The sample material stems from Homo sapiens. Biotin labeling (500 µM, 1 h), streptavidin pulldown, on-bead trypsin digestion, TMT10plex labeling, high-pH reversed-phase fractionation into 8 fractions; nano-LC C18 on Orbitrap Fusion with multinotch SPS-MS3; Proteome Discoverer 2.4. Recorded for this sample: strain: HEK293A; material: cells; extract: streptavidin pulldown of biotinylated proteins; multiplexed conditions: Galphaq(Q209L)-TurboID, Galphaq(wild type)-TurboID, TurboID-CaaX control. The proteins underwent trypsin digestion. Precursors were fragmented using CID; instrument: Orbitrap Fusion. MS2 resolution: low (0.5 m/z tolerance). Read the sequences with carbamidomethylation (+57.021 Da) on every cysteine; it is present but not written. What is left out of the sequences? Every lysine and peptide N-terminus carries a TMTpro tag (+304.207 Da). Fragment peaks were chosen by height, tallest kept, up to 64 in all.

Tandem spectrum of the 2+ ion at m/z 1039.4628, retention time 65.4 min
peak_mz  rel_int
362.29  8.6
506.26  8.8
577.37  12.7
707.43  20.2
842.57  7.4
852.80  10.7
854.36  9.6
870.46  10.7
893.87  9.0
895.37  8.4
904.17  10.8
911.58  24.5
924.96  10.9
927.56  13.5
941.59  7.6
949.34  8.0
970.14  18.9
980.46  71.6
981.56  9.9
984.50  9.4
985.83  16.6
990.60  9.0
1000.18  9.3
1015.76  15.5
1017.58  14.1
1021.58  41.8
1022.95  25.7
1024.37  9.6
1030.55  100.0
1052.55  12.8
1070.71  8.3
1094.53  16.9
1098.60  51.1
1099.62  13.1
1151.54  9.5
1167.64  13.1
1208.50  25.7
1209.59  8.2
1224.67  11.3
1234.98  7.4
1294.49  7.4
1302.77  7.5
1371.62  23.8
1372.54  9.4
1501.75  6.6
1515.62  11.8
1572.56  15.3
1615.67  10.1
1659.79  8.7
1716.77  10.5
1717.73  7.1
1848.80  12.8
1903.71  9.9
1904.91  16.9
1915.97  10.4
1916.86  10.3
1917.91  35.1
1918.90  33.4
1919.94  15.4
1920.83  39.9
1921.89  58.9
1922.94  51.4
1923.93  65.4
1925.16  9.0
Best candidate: GGSGGSYGGGGS[Dehydrated]GGGYGGGSGSR - fairly confident, 90%
Error: -2.9 ppm | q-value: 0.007 | Protein's organism: Homo sapiens | Measured neutral mass: 2076.911 Da | Order taken from the database: G5-S6, G14-Y16, G19-R23
Labelled peaks: 362.29 = b1 | 506.26 = b3 | 577.37 = y7 | 707.43 = b6 | 842.57 = a7 | 854.36 = y10 | 870.46 = b7 | 911.58 = y11 | 927.56 = b8 | 980.46 = y12 | 981.56 = y12 M+1 | 984.50 = b9 | 1030.55 = precursor-H2O(2+) | 1094.53 = y14 | 1098.60 = b11 | 1099.62 = b11 M+1 | 1151.54 = y15 | 1167.64 = b12 | 1208.50 = y16 | 1209.59 = y16 M+1 | 1224.67 = b13 | 1371.62 = y17 | 1372.54 = y17 M+1 | 1501.75 = b16 | 1515.62 = y19 | 1572.56 = y20 | 1615.67 = b18 | 1659.79 = y21 | 1716.77 = y22 | 1717.73 = y22 M+1